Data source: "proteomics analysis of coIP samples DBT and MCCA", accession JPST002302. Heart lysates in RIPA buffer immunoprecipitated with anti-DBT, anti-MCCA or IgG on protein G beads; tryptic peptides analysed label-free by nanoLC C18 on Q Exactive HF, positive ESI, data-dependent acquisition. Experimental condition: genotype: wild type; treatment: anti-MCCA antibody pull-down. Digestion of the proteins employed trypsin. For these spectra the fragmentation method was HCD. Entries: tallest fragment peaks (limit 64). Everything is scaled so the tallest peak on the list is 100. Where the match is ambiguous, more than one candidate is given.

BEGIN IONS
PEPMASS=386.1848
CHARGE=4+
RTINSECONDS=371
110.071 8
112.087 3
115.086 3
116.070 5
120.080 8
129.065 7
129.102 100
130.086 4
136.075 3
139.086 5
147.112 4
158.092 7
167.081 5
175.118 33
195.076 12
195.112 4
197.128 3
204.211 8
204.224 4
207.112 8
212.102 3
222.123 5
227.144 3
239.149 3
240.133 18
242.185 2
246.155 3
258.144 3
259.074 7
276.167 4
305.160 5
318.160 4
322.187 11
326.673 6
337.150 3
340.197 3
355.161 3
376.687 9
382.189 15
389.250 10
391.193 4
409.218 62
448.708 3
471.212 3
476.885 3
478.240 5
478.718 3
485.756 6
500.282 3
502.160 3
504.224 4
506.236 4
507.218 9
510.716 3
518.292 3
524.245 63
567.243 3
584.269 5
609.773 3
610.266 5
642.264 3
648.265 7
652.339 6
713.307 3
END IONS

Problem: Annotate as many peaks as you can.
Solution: R-17 immonium (112.087), F immonium (120.080), y(1)-17 (158.092), y(1) (175.118), int EK-18 (240.133), b(2) (242.185), int EK (258.144), y(2)-17 (305.160), y(5)-17(2+) (318.160), y(2) (322.187), y(5)(2+) (326.673), y(6)-18(2+) (382.189), y(6)(2+) (391.193), y(3) (409.218), y(7)(2+) (448.708), y(11)(3+) (476.885), y(8)-18(2+) (504.224), y(4)-18 (506.236), y(4)-17 (507.218), y(4) (524.245), y(10)-17(2+) (642.264), y(5) (652.339)

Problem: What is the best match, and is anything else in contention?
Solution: LKQM(+15.99)EDEKN(+0.98)SFR
Reliability: 99%

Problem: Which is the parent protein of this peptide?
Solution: Myosin-9 (Myh9, Q8VDD5), residues 1331 to 1342.

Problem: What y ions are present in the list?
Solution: y1, y2, y3, y4, y5, y6, y7 and y11.

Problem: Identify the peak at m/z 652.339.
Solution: The peak at m/z 652.339 belongs to y(5), i.e. the last 5 residues (KNSFR), charge 1+.